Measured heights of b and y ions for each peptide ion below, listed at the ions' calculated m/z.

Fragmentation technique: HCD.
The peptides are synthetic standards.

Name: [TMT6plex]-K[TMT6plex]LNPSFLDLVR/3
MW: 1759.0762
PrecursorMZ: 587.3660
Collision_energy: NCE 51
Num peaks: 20
175.1190 100 y1
274.1874 9 y2
294.2177 28 b1(2+)
350.7597 14 b2(2+)
387.2714 58 y3
407.7812 59 b3(2+)
456.3076 8 b4(2+)
499.8236 26 b5(2+)
502.2984 8 y4
573.3578 5 b6(2+)
587.4281 17 b1
615.3824 7 y5
687.4133 3 b8(2+)
700.5121 2 b2
762.4509 6 y6
814.5551 9 b3
849.4828 6 y7
946.5356 9 y8
1060.5786 2 y9
1173.6626 1 y10

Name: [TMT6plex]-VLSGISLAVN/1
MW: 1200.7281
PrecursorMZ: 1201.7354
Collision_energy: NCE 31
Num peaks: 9
329.2386 22 b1
442.3227 21 b2
529.3547 18 b3
586.3762 33 b4
699.4603 49 b5
786.4922 58 b6
899.5764 44 b7
970.6135 100 b8
1069.6819 47 b9

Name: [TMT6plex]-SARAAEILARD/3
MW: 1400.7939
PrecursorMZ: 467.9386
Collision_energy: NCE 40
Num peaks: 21
134.0448 6 y1
237.6372 2 y4(2+)
272.6739 30 b3(2+)
290.1459 6 y2
308.1924 3 b4(2+)
317.2022 12 b1
343.7110 6 b5(2+)
361.1830 22 y3
388.2393 20 b2
408.2323 100 b6(2+)
464.7743 56 b7(2+)
474.2671 44 y4
521.3163 43 b8(2+)
544.3405 2 b3
556.8349 23 b9(2+)
587.3511 35 y5
716.3937 19 y6
787.4308 17 y7
815.4573 8 b6
858.4680 16 y8
928.5413 8 b7

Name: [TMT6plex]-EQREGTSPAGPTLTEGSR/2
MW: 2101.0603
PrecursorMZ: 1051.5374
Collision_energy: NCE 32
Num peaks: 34
175.1190 25 y1
319.1725 48 y3
359.2128 7 b1
448.2150 5 y4
487.2714 5 b2
549.2627 5 y5
643.3725 9 b3
662.3468 2 y6
720.8677 5 b12(2+)
730.3548 7 y15(2+)
763.3945 5 y7
772.4151 14 b4
777.4097 7 b13(2+)
808.4053 5 y16(2+)
827.9335 7 b14(2+)
860.4472 5 y8
872.4346 100 y17(2+)
892.4548 9 b15(2+)
917.4687 9 y9
920.9656 5 b16(2+)
930.4843 9 b6
964.4816 18 b17(2+)
988.5058 2 y10
1017.5162 11 b7
1085.5586 20 y11
1172.5906 7 y12
1185.6061 7 b9
1242.6276 5 b10
1273.6383 2 y13
1330.6598 18 y14
1459.7023 9 y15
1553.8121 2 b13
1783.9023 11 b15
1927.9558 5 b17

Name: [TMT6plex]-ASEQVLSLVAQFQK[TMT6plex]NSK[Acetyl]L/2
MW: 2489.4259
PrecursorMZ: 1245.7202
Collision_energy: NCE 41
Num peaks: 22
301.2073 28 b1
302.2074 4 y2
388.2393 21 b2
389.2395 2 y3
517.2819 53 b3
645.3405 100 b4
717.4193 5 y10(2+)
744.4089 55 b5
857.4930 37 b6
860.5403 16 y5
944.5250 31 b7
988.5989 7 y6
1051.6041 2 b15(2+)
1052.1042 1 y16(2+)
1057.6091 10 b8
1135.6672 8 y7
1156.6775 9 b9
1227.7146 6 b10
1263.7258 3 y8
1334.7629 6 y9
1355.7732 3 b11
1433.8314 2 y10

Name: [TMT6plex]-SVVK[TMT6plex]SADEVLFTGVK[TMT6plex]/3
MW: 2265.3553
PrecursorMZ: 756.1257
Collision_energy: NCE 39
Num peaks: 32
317.2022 10 b1
376.2757 44 y1
416.2707 10 b2
436.8021 8 b4(2+)
475.3441 10 y2
480.3181 7 b5(2+)
515.3391 9 b3
515.8367 7 b6(2+)
532.3656 36 y3
573.3502 90 b7(2+)
633.4133 34 y4
637.8715 100 b8(2+)
687.4056 55 b9(2+)
743.9477 40 b10(2+)
780.4817 27 y5
817.4819 12 b11(2+)
868.0057 4 b12(2+)
872.5970 2 b4
876.5190 3 y12(2+)
893.5658 15 y6
896.5165 3 b13(2+)
926.0532 3 y13(2+)
946.0507 2 b14(2+)
975.5874 2 y14(2+)
992.6342 4 y7
1121.6768 6 y8
1145.6930 3 b7
1236.7037 1 y9
1274.7356 4 b8
1307.7408 1 y10
1373.8041 1 b9
1394.7728 1 y11

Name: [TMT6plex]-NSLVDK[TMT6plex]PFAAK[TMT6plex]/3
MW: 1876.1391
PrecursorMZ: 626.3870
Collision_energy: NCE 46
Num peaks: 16
344.2131 68 b1
376.2757 58 y1
431.2452 95 b2
447.3128 47 y2
518.3500 50 y3
544.3292 80 b3
558.3448 11 b6(2+)
560.3682 20 y6(2+)
606.8713 3 b7(2+)
643.3976 35 b4
665.4184 23 y4
667.4158 3 y8(2+)
680.4055 7 b8(2+)
715.9240 4 b9(2+)
758.4246 100 b5
762.4711 83 y5

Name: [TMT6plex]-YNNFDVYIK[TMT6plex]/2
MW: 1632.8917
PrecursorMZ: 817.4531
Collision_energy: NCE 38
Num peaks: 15
376.2757 100 y1
393.2336 42 b1
489.3598 43 y2
507.2765 30 b2
621.3194 30 b3
652.4232 49 y3
751.4915 45 y4
768.3878 16 b4
883.4147 97 b5
982.4832 34 b6
1013.5869 7 y6
1127.6299 4 y7
1145.5465 26 b7
1241.6727 6 y8
1258.6306 10 b8

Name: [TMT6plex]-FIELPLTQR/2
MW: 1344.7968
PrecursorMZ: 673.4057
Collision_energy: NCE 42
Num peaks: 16
175.1190 57 y1
303.1775 10 y2
307.6847 2 y5(2+)
377.2386 49 b1
404.2252 8 y3
490.3227 26 b2
517.3093 2 y4
614.3621 30 y5
619.3653 100 b3
727.4461 33 y6
732.4493 80 b4
829.5021 7 b5
856.4887 15 y7
942.5862 10 b6
969.5728 21 y8
1043.6338 2 b7

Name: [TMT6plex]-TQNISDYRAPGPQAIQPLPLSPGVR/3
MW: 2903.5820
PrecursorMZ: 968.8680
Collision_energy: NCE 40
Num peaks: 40
175.1190 55 y1
331.2179 32 b1
363.2189 7 y7(2+)
428.2616 36 y4
459.2765 21 b2
515.2936 15 y5
573.3194 40 b3
604.3171 12 b8(2+)
628.3777 8 y6
639.8356 3 b9(2+)
686.4034 21 b4
716.8727 4 b11(2+)
725.4304 49 y7
773.4355 11 b5
829.4284 20 b13(2+)
838.5145 7 y8
864.9470 31 b14(2+)
888.4624 88 b6
921.4890 20 b15(2+)
927.5391 4 y18(2+)
935.5673 78 y9
985.5183 33 b16(2+)
1009.0707 100 y19(2+)
1034.0447 4 b17(2+)
1051.5258 11 b7
1063.6259 24 y10
1066.5842 6 y20(2+)
1090.5867 10 b18(2+)
1110.1002 6 y21(2+)
1166.6422 4 y22(2+)
1176.7100 18 y11
1223.6637 7 y23(2+)
1247.7471 13 y12
1287.6930 5 y24(2+)
1365.7424 6 b24(2+)
1375.7168 18 b10
1472.8584 6 y14
1529.8799 5 y15
1626.9326 22 y16
1697.9697 8 y17

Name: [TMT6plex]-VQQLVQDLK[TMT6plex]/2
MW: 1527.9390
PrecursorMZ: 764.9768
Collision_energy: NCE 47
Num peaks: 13
329.2386 100 b1
376.2757 54 y1
457.2972 81 b2
489.3598 67 y2
585.3558 80 b3
604.3867 13 y3
698.4398 32 b4
732.4453 11 y4
797.5082 9 b5
831.5137 7 y5
925.5668 3 b6
944.5978 3 y6
1040.5938 7 b7

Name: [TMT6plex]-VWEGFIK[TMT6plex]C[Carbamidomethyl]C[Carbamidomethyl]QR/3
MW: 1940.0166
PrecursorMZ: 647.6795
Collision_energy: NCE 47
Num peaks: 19
175.1190 59 y1
303.1775 16 y2
329.2386 100 b1
463.2082 14 y3
490.7520 2 y5(2+)
515.3179 27 b2
547.2940 4 y6(2+)
623.2388 13 y4
644.3605 18 b3
649.3390 6 y8(2+)
659.8998 3 b7(2+)
701.3820 36 b4
806.8999 4 y10(2+)
848.4504 18 b5
961.5345 4 b6
980.4967 3 y5
1093.5808 2 y6
1297.6707 4 y8
1426.7133 2 y9

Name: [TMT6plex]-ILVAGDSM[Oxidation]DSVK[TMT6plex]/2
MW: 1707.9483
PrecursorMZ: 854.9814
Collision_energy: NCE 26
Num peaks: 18
343.2543 64 b1
376.2757 48 y1
456.3383 53 b2
555.4067 65 b3
562.3762 100 y3
626.4438 60 b4
677.4031 14 y4
683.4653 8 b5
798.4922 84 b6
885.5243 6 b7
911.4705 69 y6
1026.4974 8 y7
1083.5189 51 y8
1147.5867 54 b9
1154.5560 46 y9
1253.6245 30 y10
1333.6871 20 b11
1366.7085 43 y11